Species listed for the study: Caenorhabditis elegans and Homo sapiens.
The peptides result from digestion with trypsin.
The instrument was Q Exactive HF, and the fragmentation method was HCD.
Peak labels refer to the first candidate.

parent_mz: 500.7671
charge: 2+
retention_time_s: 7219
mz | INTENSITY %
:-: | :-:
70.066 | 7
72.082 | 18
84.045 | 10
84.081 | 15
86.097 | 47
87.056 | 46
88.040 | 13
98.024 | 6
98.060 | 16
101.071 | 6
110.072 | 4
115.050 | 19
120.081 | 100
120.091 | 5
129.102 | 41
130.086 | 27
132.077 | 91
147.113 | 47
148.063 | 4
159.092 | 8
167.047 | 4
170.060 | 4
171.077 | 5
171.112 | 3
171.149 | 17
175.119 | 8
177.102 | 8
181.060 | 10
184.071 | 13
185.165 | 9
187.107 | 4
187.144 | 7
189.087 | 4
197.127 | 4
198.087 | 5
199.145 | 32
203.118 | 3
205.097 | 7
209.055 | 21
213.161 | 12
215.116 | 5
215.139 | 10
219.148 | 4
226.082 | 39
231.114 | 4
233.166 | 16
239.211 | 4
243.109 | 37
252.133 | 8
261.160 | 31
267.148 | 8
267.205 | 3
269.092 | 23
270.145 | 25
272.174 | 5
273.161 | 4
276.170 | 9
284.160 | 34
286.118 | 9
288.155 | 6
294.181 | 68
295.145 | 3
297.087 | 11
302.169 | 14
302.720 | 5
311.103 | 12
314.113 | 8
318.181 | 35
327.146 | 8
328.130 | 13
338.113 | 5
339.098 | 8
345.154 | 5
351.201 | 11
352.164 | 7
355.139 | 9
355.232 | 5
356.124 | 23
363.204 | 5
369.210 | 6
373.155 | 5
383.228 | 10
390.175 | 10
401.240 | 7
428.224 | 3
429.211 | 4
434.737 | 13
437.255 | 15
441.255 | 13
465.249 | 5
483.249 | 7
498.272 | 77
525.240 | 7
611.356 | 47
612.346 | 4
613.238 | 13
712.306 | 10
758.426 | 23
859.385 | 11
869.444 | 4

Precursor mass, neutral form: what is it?
With 1.00728 as the proton mass, (m/z − 1.00728) × 2 = 999.520 Da.

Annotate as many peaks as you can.
* 147.113 = y1
* 294.181 = y2
* 441.255 = y3
* 498.272 = y4
* 611.356 = y5
* 758.426 = y6
* 243.109 = b2
* 390.175 = b3
* 129.102 = y1-H2O
* 130.086 = y1-NH3
* 276.170 = y2-H2O
* 226.082 = b2-NH3
* 373.155 = b3-NH3
* 87.056 = a1
* 215.116 = a2
* 318.181 = int FIG
* 352.164 = int GFF
* 465.249 = int FIGF
* 84.045 = imm. Q-NH3
* 84.081 = imm. K-NH3
* 86.097 = imm. L/I
* 101.071 = imm. Q
* 120.081 = imm. F

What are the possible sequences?
#1 NQFIGFFK [very high]

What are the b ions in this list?
b2 and b3.